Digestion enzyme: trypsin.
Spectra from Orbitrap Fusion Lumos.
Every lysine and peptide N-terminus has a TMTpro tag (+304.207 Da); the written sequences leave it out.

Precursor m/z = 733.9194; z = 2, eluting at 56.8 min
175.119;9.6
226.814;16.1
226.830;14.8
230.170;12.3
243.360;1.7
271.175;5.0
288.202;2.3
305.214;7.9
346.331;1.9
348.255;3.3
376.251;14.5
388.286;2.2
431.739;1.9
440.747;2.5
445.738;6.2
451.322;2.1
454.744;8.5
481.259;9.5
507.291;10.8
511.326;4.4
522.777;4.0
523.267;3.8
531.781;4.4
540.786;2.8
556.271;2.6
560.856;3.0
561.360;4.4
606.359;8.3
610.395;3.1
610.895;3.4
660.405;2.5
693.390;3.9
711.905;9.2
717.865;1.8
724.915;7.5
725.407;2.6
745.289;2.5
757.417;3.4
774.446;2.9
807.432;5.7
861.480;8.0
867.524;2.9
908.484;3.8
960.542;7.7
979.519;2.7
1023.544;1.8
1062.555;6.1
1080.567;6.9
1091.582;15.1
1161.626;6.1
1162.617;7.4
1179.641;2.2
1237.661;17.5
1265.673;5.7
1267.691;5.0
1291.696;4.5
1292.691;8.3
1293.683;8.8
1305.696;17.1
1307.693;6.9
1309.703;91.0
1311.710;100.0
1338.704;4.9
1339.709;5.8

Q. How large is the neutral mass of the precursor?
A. 1465.824 Da, from (m/z − 1.00728) × 2.

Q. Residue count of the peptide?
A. Peptide length = 11 residues.

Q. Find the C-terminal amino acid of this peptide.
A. The residue is arginine (R).

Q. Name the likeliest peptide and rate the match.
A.
1. AMVSNTATVLR [99%]

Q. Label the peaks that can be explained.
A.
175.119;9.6 y1
226.814;16.1 ?
226.830;14.8 ?
230.170;12.3 ?
243.360;1.7 ?
271.175;5.0 y2-17
288.202;2.3 y2
305.214;7.9 tag ion
346.331;1.9 ?
348.255;3.3 a1
376.251;14.5 b1
388.286;2.2 ?
431.739;1.9 ?
440.747;2.5 ?
445.738;6.2 ?
451.322;2.1 ?
454.744;8.5 ?
481.259;9.5 ?
507.291;10.8 b2
511.326;4.4 ?
522.777;4.0 ?
523.267;3.8 ?
531.781;4.4 ?
540.786;2.8 ?
556.271;2.6 ?
560.856;3.0 ?
561.360;4.4 ?
606.359;8.3 b3
610.395;3.1 ?
610.895;3.4 ?
660.405;2.5 y6
693.390;3.9 b4
711.905;9.2 ?
717.865;1.8 ?
724.915;7.5 precursor-18(2+)
725.407;2.6 precursor-17(2+)
745.289;2.5 ?
757.417;3.4 y7-17
774.446;2.9 y7
807.432;5.7 b5
861.480;8.0 y8
867.524;2.9 ?
908.484;3.8 b6
960.542;7.7 y9
979.519;2.7 b7
1023.544;1.8 ?
1062.555;6.1 b8-18
1080.567;6.9 b8
1091.582;15.1 y10
1161.626;6.1 b9-18
1162.617;7.4 b9-17
1179.641;2.2 b9
1237.661;17.5 ?
1265.673;5.7 ?
1267.691;5.0 ?
1291.696;4.5 ?
1292.691;8.3 ?
1293.683;8.8 ?
1305.696;17.1 ?
1307.693;6.9 ?
1309.703;91.0 ?
1311.710;100.0 ?
1338.704;4.9 ?
1339.709;5.8 ?

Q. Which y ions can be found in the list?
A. y1, y2, y6, y7, y8, y9 and y10.

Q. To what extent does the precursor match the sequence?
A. The theoretical value, m/z 733.9196, yields a relative error of -0.3 ppm.

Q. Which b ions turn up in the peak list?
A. b1, b2, b3, b4, b5, b6, b7, b8 and b9.